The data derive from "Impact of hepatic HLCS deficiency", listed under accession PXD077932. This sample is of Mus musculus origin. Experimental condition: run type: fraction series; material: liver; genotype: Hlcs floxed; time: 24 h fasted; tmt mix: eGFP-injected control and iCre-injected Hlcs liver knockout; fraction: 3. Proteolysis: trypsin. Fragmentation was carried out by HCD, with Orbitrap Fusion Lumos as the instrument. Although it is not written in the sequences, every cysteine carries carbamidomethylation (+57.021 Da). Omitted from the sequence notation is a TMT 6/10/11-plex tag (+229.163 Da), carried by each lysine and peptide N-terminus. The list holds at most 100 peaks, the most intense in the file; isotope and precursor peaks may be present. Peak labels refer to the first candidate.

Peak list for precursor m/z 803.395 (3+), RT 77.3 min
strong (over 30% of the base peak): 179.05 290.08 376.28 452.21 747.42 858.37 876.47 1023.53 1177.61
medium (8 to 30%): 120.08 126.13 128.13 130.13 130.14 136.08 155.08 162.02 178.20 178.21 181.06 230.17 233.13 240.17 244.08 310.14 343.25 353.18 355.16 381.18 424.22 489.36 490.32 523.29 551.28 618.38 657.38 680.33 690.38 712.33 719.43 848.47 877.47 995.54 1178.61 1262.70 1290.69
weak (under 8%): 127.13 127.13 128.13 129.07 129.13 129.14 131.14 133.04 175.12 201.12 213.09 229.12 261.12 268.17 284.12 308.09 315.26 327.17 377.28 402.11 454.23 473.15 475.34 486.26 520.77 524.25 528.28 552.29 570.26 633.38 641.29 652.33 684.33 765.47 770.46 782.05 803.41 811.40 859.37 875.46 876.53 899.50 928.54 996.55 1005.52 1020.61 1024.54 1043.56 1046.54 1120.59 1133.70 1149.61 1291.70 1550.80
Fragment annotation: 876.47 b(5), 1023.53 b(6), 1177.61 b(8), 747.42 b(4), 290.08 y(2)-18, 452.21 int(PPDAA), 858.37 y(8), 179.05 y(1), 995.54 a(6), 120.08 F immonium, 551.28 int(PPDAAV), 310.14 int(PPD), 1290.69 b(9), 848.47 a(5), 618.38 b(3), 381.18 int(PPDA), 490.32 b(2), 230.17 whole tag, 155.08 int(PG), 1262.70 a(9), 343.25 b(1), 128.13 tag reporter, 126.13 tag reporter, 877.47 b(5) isotope, 130.13 tag reporter, 233.13 int(PY-28), 136.08 Y immonium, 355.16 int(PDAA), 1178.61 b(8) isotope, 719.43 a(4), 130.14 tag reporter, 127.13 tag reporter, 128.13 tag reporter, 284.12 int(PDA), 133.04 C(cam) immonium, 1024.54 b(6) isotope, 129.13 tag reporter, 129.14 tag reporter, 308.09 y(2), 268.17 int(PGI), 261.12 int(PY), 315.26 a(1), 131.14 tag reporter, 213.09 int(PD), 570.26 int(PYPPD), 641.29 int(PYPPDA), 127.13 tag reporter, 201.12 int(VE-28), 859.37 y(8) isotope, 1120.59 b(7), 996.55 a(6) isotope, 1149.61 a(8), 1291.70 b(9) isotope, 1005.52 b(6)-18, 1550.80 b(11), 454.23 int(PDAAV), 528.28 int(PGIPY), 229.12 int(VE), 552.29 int(PPDAAV) isotope
Peptide: LFQEEFPGIPYPPDAAVEC
Reliability: near certain, 99%
Mods: only the fixed ones
Formula: C109[13C]4H163N22[15N]O33S
Calculated monoisotopic mass: 2407.1609 Da
Intensity explained: 75%
Bonds covered: 12 of 18
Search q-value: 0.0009
Precursor neutral mass: 2407.163 Da
Cleavage: one end was not made by the enzyme